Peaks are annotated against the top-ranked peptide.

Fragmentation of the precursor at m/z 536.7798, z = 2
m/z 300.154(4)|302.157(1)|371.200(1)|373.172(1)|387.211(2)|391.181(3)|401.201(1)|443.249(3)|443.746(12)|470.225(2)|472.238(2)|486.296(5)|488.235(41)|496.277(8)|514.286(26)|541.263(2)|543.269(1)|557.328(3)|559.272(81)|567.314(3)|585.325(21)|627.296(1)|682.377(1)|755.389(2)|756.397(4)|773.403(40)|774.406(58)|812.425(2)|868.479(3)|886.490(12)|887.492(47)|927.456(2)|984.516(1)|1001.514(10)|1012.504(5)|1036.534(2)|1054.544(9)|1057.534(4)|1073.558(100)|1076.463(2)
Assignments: 559.27 (y5); 488.24 (y4); 773.40 (y6); 514.29 (b4); 585.33 (b5); 443.75 (y7^2+); 886.49 (y7); 1001.51 (y8); 496.28 (b4-H2O); 486.30 (a4); 300.15 (b3); 557.33 (a5); 868.48 (y7-H2O); 391.18 (y3); 567.31 (b5-H2O); 443.25 (int(DIK[+86.0368])); 470.23 (y4-H2O); 755.39 (y6-H2O); 541.26 (y5-H2O); 682.38 (b6); 373.17 (y3-H2O)
Sequence: ADIK[+86.0368]APEDK, 0.90
Modified residues: hydroxyisobutyrylation on K4; Chemical formula: C46H77N11O18; Backbone bonds with an ion: 6 of 8; Organism: Mus musculus; Residues whose order the peaks leave open: E7-K9

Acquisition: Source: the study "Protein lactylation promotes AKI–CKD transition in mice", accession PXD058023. This sample is of Mus musculus origin. The sample: material: kidney. The protein sample was treated with trypsin for digestion. The measurements were made on timsTOF Pro. Fragment peaks have been charge-reduced to 1+ wherever their charge could be determined.